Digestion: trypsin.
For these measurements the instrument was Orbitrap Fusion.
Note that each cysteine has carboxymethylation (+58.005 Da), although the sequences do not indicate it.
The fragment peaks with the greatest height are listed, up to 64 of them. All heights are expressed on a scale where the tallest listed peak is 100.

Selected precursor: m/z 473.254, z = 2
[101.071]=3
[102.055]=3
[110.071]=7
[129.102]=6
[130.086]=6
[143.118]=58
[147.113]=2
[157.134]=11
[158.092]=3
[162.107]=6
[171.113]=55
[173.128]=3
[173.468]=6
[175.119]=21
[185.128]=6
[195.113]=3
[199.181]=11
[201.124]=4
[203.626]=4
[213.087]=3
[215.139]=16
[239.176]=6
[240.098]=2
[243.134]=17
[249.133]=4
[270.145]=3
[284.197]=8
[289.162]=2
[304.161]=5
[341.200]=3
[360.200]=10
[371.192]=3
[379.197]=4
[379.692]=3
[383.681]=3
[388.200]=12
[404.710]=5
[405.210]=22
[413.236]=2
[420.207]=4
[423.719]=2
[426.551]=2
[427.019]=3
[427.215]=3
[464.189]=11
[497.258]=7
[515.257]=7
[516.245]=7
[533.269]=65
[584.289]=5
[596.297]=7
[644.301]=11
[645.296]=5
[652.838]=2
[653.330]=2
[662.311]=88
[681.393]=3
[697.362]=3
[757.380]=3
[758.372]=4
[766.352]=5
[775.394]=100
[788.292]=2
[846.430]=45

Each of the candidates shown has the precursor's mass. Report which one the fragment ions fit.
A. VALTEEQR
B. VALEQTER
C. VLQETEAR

Selected: B, VALEQTER. Compare the matched b and y ions: 8 for A, 12 for B and 3 for C.

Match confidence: confident
Explained peaks: 775.394 [y6]; 662.311 [y5]; 533.269 [y4]; 143.118 [a2]; 171.113 [b2]; 846.430 [y7]; 405.210 [y3]; 175.119 [y1]; 243.134 [internal LE]; 215.139 [internal LE-CO]; 388.200 [y6^2]; 644.301 [y5-H2O]; 157.134 [internal AL-CO]; 284.197 [b3]; 515.257 [y4-H2O]; 516.245 [y4-NH3]; 185.128 [internal AL]; 304.161 [y2]; 758.372 [y6-NH3]; 379.197 [y6-H2O^2]; 102.055 [Imm-E]; 379.692 [y6-NH3^2]; 101.071 [Imm-Q]; 158.092 [y1-NH3]; 371.192 [internal LEQ]; 757.380 [y6-H2O]; 413.236 [b4]; 423.719 [y7^2]